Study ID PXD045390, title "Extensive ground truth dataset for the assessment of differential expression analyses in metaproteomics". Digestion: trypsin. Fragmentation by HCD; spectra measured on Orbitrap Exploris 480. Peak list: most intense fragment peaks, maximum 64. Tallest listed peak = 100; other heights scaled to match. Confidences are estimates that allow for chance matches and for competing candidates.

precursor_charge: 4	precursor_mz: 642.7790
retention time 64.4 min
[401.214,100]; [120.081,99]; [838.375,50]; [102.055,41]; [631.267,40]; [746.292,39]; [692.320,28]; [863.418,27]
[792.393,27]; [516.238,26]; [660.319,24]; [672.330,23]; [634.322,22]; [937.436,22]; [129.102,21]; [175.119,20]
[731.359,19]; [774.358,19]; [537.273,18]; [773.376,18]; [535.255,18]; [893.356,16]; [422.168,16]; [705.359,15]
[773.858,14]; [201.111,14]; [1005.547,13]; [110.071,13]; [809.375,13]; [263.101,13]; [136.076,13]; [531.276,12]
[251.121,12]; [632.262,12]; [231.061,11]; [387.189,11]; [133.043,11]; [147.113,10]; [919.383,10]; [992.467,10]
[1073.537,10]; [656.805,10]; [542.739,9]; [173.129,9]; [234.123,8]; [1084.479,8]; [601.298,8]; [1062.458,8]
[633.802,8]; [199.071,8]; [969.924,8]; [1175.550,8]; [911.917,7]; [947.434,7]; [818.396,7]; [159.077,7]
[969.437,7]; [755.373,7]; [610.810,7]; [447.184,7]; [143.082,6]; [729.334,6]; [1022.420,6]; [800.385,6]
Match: KATTEEASEVEHAYEFDDDPER (very strong, 99%)
Mods: none
Elemental formula: C108H158N28O45
Calculated mass: 2567.0936 Da
Mass error: -2.6 ppm
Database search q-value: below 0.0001
Stretches of unproven order: K1-E5, V10-E11, P20-E21
Fragment matches:
ion	m/z
y(1)	175.12
y(3)	401.21
y(3) 2+	201.11
y(4)	516.24
y(5)	631.27
y(6)	746.29
y(7)	893.36
y(7) 2+	447.18
y(8)	1022.42
y(15) 2+	919.38
b(5)	531.28
b(6)	660.32
b(7)	731.36
b(8)	818.40
b(9)	947.43
b(11)	1175.55
b(12) 2+	656.81
b(13) 2+	692.32
b(14) 2+	773.86
b(15) 2+	838.38
b(16) 2+	911.92
b(17) 2+	969.44
b(8)-H2O	800.39
int. AS	159.08
int. DD	231.06
int. FD	263.10
int. ASEV	387.19
Imm-E	102.06
Imm-H	110.07
Imm-F	120.08
Imm-Y	136.08
b(14) 2+ M+1	774.36
Looks chimeric with: SRDELATC[Carbamidomethyl]EASAVIC[Carbamidomethyl]DK/3 at m/z 642.30, with y(1) 147.11, y(3) 422.17, y(4) 535.26, b(5) 601.30, y(5) 634.32, b(6) 672.33, y(6) 705.36, b(7) 773.38, y(7) 792.39, y(9) 992.47, b(9) 1062.46